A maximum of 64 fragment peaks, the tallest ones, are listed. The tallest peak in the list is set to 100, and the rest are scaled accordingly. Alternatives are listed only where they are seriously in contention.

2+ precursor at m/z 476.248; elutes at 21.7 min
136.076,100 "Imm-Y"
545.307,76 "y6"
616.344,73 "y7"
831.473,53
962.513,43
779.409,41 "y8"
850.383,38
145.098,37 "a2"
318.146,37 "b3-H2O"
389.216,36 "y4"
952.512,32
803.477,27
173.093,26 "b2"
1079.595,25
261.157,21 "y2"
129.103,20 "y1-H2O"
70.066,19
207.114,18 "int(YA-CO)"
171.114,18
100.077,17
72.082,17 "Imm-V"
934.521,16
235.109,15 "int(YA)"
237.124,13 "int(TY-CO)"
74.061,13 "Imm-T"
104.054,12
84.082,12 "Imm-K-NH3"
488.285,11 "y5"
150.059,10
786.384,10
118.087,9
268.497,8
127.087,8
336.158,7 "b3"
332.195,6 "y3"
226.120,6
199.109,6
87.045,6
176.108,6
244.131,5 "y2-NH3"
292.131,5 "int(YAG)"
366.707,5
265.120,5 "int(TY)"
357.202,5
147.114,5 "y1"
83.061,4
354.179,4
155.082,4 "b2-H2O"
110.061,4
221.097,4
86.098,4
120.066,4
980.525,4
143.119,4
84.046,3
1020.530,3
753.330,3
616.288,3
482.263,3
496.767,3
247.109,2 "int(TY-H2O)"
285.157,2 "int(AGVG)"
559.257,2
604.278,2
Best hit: ATYAGVGANK (confident)
Modifications: none
Formula: C41H66N12O14
Bonds covered: 8 of 9
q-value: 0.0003
Taxon: Homo sapiens
Residues whose order the peaks leave open: A1-T2

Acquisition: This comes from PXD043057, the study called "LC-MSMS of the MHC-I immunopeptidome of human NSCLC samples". organism=Homo sapiens. Recorded for this sample: material: lung tumor tissue; clinical group: non-small cell lung carcinoma; extract: MHC class I immunoprecipitation (W6/32), eluted peptides. Digestion enzyme: none used. The instrument was orbitrap.